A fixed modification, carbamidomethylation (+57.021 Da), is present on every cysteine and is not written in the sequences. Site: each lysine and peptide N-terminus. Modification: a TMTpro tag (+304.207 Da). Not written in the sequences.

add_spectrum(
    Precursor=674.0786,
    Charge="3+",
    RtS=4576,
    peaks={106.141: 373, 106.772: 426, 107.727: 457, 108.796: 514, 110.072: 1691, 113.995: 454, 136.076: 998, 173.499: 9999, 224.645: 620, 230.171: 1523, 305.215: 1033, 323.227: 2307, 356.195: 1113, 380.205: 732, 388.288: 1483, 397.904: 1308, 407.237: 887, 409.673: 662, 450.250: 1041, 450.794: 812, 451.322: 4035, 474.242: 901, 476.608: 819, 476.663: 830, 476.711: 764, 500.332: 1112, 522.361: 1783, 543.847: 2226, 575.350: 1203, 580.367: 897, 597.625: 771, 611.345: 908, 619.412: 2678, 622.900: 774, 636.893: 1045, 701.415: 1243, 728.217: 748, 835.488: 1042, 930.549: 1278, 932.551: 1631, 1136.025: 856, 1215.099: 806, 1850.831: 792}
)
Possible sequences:
1. KYVSVSEPAK, probability 99%
Elemental formula: C74[13C]21H157N15[15N]6O25 | Calculated monoisotopic mass: 2019.2186 Da | Explained intensity: 31% | Protein's organism: Mus musculus | Neutral mass: 2019.214 Da | Residues whose order the peaks leave open: K1-Y2
Peak identities:
  136.076 imm(Y)
  305.215 intact tag
  450.794 b2++
  451.322 y1
  500.332 b3++
  522.361 y2
  543.847 b4++
  619.412 y3
  636.893 b6++
  701.415 b7++
  835.488 y5

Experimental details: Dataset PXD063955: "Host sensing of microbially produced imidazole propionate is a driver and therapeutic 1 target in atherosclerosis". The sample under study is from Mus musculus. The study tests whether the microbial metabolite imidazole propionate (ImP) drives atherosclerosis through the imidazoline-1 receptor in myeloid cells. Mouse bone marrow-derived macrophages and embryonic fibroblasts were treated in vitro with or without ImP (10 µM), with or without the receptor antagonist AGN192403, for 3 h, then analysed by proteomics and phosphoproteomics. The peptides result from digestion with trypsin. The instrument was Orbitrap Fusion, and the fragmentation method was HCD.